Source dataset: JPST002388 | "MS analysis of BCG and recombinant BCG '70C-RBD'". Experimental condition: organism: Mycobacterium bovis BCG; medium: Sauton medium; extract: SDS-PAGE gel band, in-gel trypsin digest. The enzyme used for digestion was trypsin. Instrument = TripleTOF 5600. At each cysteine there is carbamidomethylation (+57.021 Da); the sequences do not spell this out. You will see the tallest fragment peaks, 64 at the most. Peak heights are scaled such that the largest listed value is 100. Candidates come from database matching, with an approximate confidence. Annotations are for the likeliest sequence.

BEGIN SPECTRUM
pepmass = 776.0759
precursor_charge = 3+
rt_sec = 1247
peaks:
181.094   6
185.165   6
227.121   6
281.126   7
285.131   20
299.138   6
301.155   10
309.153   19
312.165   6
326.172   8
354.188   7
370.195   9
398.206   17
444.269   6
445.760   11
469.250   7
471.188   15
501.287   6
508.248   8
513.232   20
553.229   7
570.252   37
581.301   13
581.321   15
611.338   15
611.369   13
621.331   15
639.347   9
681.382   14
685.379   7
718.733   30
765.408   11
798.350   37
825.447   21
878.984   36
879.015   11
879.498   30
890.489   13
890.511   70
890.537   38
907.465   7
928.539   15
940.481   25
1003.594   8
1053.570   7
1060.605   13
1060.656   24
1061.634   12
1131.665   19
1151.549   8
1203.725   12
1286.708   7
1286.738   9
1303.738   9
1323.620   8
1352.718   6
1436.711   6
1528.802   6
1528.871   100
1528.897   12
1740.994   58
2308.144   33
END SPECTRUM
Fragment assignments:
y5	581.32
y8 +PVL	890.51
y8^2	445.76
y9 +I	1003.59
y10 +G	1060.61
y11 +A	1131.67
y13 +TA	1303.74
y16 +PGA	1528.87
y18^2 +DI	878.98
y19^2 +V	928.54
y22^3 +PSN	718.73
b5	471.19
b6 +V	570.25
b8 +DI	798.35
b15	1323.62
b16 +I	1436.71
y13-17	1286.71
b6-17	553.23
int. PSN-18	281.13
int. PSN	299.14
int. DIP	326.17
int. PSNV	398.21
int. PSNVD	513.23
Best match: GDPSNVDIPGATAAGIPVLHTPAR
How sure: 90%
Competing matches: nothing close
Modifications: none | Calculated mass: 2325.2077 Da | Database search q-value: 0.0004 | Observed mass: 2325.206 Da | Order not fixed by the main ion series: G1-D2, P3-N5, D7-I8, P9-A11, T12-A13, P17-L19, H20-R24